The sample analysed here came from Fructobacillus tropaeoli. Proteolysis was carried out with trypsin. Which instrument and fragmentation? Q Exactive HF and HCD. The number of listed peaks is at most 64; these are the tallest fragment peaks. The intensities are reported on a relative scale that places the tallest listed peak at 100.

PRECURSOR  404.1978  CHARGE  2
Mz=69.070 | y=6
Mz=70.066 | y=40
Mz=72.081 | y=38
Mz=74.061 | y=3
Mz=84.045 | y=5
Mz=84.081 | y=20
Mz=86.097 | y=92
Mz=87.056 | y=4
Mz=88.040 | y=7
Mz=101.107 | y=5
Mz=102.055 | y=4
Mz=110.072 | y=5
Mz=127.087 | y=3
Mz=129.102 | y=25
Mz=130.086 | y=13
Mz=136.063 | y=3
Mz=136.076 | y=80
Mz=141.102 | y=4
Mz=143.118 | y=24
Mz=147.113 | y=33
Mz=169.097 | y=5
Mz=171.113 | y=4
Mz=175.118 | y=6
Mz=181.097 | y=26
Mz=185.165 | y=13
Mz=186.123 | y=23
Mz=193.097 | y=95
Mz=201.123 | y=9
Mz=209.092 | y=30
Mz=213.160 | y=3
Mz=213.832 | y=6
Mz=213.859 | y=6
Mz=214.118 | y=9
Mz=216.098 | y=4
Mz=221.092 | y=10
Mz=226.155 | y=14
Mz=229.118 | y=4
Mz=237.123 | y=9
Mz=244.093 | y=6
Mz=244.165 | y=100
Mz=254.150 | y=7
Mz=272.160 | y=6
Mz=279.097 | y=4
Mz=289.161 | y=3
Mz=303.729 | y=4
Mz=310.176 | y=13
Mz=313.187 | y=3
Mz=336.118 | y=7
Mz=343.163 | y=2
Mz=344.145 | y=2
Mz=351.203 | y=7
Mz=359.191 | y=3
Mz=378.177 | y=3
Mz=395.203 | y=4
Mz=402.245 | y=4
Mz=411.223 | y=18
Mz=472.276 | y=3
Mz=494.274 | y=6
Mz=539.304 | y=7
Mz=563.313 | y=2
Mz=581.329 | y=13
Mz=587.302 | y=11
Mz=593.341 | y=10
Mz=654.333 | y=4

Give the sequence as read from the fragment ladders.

At charge 2+, a precursor m/z of 404.1978 gives a neutral mass of 806.381 Da.

We read the y series from the C-terminus, starting from water plus a proton (19.018):
y1 147.113: +128.095 = K
y2 244.165: +97.052 = P
y3 359.191: +115.026 = D
y4 472.276: +113.085 = L/I
y5 587.302: +115.026 = D
Step from the last y ion to MH+: 220.09 = tentatively G + Y, order unknown

With a proton (1.007) as the starting point, the b ladder from the N-terminus reads:
b2 221.092: +220.085 = tentatively G + Y, order unknown
b3 336.118: +115.026 = D

What the steps support is <220.085>DLDPK; they leave the rest open. Leu and Ile weigh the same, so both are written L.

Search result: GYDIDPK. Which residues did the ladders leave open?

220.085: GY, 220.085 by calculation
Peptide mass: 806.381 Da (calculated).

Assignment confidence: very strong, 99%
Identified fragments:
70.066: imm P
84.081: imm K-NH3
86.097: imm L/I
88.040: imm D
101.107: imm K
129.102: y(1)-H2O+
130.086: y(1)-NH3+
136.076: imm Y
147.113: y(1)+
193.097: a(2)+
201.123: internal DI-CO
221.092: b(2)+
226.155: y(2)-H2O+
229.118: internal DI
244.165: y(2)+
279.097: internal YD
336.118: b(3)+
344.145: internal DID
359.191: y(3)+
472.276: y(4)+
587.302: y(5)+